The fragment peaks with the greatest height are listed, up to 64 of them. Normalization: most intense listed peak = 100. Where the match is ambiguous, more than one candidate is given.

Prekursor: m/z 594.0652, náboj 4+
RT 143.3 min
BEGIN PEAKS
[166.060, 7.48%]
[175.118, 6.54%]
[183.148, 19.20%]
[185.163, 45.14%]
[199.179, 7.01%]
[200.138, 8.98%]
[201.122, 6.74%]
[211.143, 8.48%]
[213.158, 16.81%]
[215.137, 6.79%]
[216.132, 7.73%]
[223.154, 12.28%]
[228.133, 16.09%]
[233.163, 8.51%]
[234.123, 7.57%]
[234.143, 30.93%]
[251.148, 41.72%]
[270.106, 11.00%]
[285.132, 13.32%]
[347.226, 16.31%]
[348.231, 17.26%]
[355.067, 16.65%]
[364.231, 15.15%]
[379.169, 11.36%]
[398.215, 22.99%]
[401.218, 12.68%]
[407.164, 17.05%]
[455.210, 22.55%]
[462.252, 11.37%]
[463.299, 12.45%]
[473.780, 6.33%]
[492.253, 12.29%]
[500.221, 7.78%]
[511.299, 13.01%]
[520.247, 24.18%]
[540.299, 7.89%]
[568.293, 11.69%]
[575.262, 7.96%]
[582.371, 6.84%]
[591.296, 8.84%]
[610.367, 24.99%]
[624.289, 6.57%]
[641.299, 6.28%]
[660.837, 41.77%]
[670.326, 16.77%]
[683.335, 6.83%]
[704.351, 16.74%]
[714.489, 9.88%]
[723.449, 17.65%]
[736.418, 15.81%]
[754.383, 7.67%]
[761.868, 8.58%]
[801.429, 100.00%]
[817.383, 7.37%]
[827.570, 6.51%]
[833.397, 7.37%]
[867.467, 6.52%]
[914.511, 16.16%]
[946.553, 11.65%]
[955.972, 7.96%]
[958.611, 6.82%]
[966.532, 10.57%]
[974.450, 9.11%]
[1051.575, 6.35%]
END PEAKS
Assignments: 183.148 = int LP-CO, 185.163 = a2, 201.122 = int IS, 211.143 = int LP, 213.158 = b2, 216.132 = y2-H2O, 223.154 = int LH-CO, 234.143 = y2, 251.148 = int LH, 270.106 = int PGD, 285.132 = int HF, 347.226 = y3, 364.231 = int LLH, 398.215 = int LHF, 401.218 = y7^2, 407.164 = int PGDH, 455.210 = int PLED, 462.252 = y4, 463.299 = b4, 511.299 = int LLHF, 520.247 = int PGDHL, 568.293 = int PLEDI, 582.371 = a5, 591.296 = y5, 610.367 = b5, 660.837 = y12^2, 683.335 = y18^3, 704.351 = y13^2, 723.449 = b6, 761.868 = y14^2, 801.429 = y7, 817.383 = y15-NH3^2, 914.511 = y8, 955.972 = y17^2, 966.532 = b8, 1051.575 = y9
Matches:
#1 VLLHFIQDSPGDHLPLEDISK: high
Modified residues: none | Precursor error: -2.5 ppm | Backbone bonds with an ion: 15 of 20 | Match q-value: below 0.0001 | Protein match: Prostamide/prostaglandin F synthase (prxl2b, A0A671W319) | Position in protein: 157-177 | Organism: Sparus aurata | Order not shown by the fragments: V1-L2, P10-D12, P15-L16, S20-K21

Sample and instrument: The sample is from Sparus aurata. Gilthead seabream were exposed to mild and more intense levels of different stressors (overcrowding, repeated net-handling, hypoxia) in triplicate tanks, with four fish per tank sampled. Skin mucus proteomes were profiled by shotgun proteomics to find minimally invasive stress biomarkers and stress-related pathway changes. Sample details: material: skin mucus; treatment: hypoxia. Digest: trypsin. The instrument used was Q Exactive.